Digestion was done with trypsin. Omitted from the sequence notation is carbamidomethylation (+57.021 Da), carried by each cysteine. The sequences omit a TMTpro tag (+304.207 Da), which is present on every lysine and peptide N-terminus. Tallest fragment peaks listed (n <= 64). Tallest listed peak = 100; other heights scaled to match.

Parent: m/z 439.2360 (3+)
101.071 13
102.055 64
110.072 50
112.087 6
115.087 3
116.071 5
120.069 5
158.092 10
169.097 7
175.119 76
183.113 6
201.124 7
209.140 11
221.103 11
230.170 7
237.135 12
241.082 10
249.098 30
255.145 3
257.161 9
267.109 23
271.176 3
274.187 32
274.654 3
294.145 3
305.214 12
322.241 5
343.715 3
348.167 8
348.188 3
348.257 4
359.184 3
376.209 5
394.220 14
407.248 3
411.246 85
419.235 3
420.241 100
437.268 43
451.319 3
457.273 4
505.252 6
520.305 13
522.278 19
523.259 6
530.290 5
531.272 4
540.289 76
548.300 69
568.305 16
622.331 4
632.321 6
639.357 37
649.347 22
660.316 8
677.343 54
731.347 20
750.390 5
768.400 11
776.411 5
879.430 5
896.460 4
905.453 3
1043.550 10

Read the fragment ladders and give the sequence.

A precursor at m/z 439.2360 with charge 3+ means a neutral mass of 1314.686 Da.

Take water plus a proton (19.018) as the start and read the y series from the C-terminus:
y1 175.119: +156.101 = R
y2 274.187: +99.068 = V
y3 411.246: +137.059 = H
y4 540.289: +129.043 = E
y5 639.357: +99.068 = V
y6 768.400: +129.043 = E
y7 896.460: +128.060 = Q
Spacing between the final y ion and MH+: 419.23 = D with the terminal +304.21

b series read N-terminus first; origin at a proton (1.007):
b1 420.241: +419.234 = D with the terminal +304.21
b2 548.300: +128.059 = Q
b3 677.343: +129.043 = E
b4 776.411: +99.068 = V
b5 905.453: +129.042 = E
Whole peptide (MH+, less water) minus the last b ion: 392.23 = a gap of unknown composition

The spectrum matches DQEVEHVR, whose calculated mass is 1314.685 Da.

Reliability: 99%
Matched peaks: {"y1": 175.12, "y2": 274.19, "y3": 411.25, "y4": 540.29, "y5": 639.36, "y6": 768.40, "y7": 896.46, "b1": 420.24, "b2": 548.30, "b3": 677.34, "b4": 776.41, "b5": 905.45, "y1-NH3": 158.09, "y2-NH3": 257.16, "y3-NH3": 394.22, "y4-H2O": 522.28, "y4-NH3": 523.26, "y5-NH3": 622.33, "y6-H2O": 750.39, "y7-NH3": 879.43, "b2-H2O": 530.29, "b2-NH3": 531.27, "b3-NH3": 660.32, "a2": 520.31, "a3": 649.35, "internal HV-CO": 209.14, "internal HV": 237.14, "internal EH-H2O": 249.10, "internal EH": 267.11, "Q immonium": 101.07, "E immonium": 102.06, "H immonium": 110.07, "R-NH3 immonium": 112.09, "whole tag": 305.21}